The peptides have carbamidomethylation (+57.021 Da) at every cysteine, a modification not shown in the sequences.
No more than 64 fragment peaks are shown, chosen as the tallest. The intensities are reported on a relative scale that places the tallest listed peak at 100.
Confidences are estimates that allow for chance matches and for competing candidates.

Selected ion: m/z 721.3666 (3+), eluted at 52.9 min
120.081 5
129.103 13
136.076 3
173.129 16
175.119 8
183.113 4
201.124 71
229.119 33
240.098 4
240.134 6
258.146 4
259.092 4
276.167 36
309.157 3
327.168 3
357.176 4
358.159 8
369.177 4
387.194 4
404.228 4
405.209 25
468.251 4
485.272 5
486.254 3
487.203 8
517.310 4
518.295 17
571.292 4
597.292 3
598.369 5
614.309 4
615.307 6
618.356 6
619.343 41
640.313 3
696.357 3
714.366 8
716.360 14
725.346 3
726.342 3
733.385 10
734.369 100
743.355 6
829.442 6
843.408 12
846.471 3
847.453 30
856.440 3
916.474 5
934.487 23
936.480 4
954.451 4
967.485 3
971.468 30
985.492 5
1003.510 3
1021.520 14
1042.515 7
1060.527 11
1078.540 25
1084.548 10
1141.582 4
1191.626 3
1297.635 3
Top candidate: DLEEKVEQLGSSLDTLQ[Deamidated]TR
Assignment confidence: almost certain, 99%
Other possibilities: none close
Modifications: deamidation on Q17
Elemental formula: C90H152N24O37
Calculated mass: 2161.0750 Da
Precursor mass error: +1.4 ppm
Share of listed intensity explained: 83%
Stretches of unproven order: D1-L2
Peak identities:
175.119 → y1
276.167 → y2
405.209 → y3
518.295 → y4
619.343 → y5
734.369 → y6
847.453 → y7
934.487 → y8
1021.520 → y9
1078.540 → y10
1191.626 → y11
967.485 → y17++
229.119 → b2
358.159 → b3
487.203 → b4
615.307 → b5
714.366 → b6
843.408 → b7
971.468 → b8
1084.548 → b9
1141.582 → b10
571.292 → b10++
387.194 → y3-H2O
716.360 → y6-H2O
829.442 → y7-H2O
916.474 → y8-H2O
1003.510 → y9-H2O
1060.527 → y10-H2O
597.292 → b5-H2O
696.357 → b6-H2O
954.451 → b8-NH3
1297.635 → b12-H2O
985.492 → b18-H2O++
201.124 → a2
240.134 → int. EK-H2O
258.146 → int. EK
259.092 → int. EE
357.176 → int. VEQ
485.272 → int. KVEQ
486.254 → int. EEKV

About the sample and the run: The sample analysed here came from Homo sapiens. Enzyme used for proteolysis: trypsin. Precursors were fragmented using HCD.